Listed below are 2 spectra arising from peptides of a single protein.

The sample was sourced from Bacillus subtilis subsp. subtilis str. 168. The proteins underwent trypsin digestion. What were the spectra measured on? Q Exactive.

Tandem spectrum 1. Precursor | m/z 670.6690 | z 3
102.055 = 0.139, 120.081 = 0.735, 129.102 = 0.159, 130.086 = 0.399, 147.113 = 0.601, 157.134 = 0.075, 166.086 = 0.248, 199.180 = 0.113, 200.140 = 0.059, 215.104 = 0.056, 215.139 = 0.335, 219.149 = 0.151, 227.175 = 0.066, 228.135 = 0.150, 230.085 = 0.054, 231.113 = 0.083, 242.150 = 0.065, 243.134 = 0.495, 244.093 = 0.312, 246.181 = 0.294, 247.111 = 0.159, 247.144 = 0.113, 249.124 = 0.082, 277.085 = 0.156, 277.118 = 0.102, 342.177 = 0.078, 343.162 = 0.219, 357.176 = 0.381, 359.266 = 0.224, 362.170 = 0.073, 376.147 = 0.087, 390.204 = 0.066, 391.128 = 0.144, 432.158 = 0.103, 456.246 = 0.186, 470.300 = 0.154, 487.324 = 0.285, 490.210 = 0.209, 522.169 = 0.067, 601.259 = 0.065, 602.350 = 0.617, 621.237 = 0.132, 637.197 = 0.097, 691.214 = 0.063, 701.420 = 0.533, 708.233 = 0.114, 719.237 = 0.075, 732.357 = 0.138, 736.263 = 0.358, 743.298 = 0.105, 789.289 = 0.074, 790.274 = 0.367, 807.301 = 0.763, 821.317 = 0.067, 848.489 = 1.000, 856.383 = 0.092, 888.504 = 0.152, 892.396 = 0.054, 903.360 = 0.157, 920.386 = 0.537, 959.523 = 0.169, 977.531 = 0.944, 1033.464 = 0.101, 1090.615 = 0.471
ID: VM(ox)ENMDAIIEFVDQLVK [95%]
Labelled peaks:
848.489 → y7
977.531 → y8
807.301 → b7
120.081 → F immonium
602.350 → y5
147.113 → y1
920.386 → b8
701.420 → y6
243.134 → int(IE)
1090.615 → y9
130.086 → y1-NH3
357.176 → int(DQL)
790.274 → b7-NH3
736.263 → b6
215.139 → int(IE-CO)
244.093 → int(EN)
246.181 → y2
487.324 → y4
359.266 → y3
343.162 → int(VDQ)
456.246 → int(VDQL)
959.523 → y8-H2O
247.111 → b2
129.102 → y1-H2O
903.360 → b8-NH3
277.085 → int(M(ox)E)
470.300 → y4-NH3
219.149 → int(FV-CO)
391.128 → int(M(ox)EN)
102.055 → E immonium
621.237 → b5
199.180 → int(II-CO)
247.144 → int(FV)
743.298 → b7-CH4SO
432.158 → int(NMDA)
277.118 → int(EF)
1033.464 → b9
856.383 → b8-CH4SO
249.124 → int(EF-CO)
719.237 → b6-NH3
789.289 → b7-H2O
362.170 → int(FVD)
522.169 → int(M(ox)ENM)
227.175 → int(II)
390.204 → int(IEF)
242.150 → int(QL)
215.104 → int(VD)
892.396 → a8

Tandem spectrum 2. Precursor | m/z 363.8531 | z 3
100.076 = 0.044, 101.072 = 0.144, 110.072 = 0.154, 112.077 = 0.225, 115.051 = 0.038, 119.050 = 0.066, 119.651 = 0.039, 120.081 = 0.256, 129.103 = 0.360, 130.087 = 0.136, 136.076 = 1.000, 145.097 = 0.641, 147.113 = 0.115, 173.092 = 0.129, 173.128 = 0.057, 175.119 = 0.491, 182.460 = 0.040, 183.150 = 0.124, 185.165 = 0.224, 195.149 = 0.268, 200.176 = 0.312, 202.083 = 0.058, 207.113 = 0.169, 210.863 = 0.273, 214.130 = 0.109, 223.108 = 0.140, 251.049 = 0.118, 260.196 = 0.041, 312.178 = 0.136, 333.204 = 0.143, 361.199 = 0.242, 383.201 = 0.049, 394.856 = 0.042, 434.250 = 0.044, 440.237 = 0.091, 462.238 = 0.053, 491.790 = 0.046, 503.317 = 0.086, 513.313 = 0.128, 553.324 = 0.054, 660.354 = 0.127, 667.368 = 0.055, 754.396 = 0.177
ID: TAYSNLQHR [99%]
Labelled peaks:
136.076 → Y immonium
145.097 → a2
175.119 → y1
754.396 → y6
110.072 → H immonium
101.072 → Q immonium
312.178 → y2
173.092 → b2
440.237 → y3
202.083 → int(SN)
667.368 → y5
553.324 → y4

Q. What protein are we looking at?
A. Cysteine--tRNA ligase (cysS, Q06752).

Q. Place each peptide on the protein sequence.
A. VMENMDAIIEFVDQLVK (115-131), TAYSNLQHR (321-329).

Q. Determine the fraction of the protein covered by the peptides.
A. They cover 6% of the protein, 26 of its 466 residues.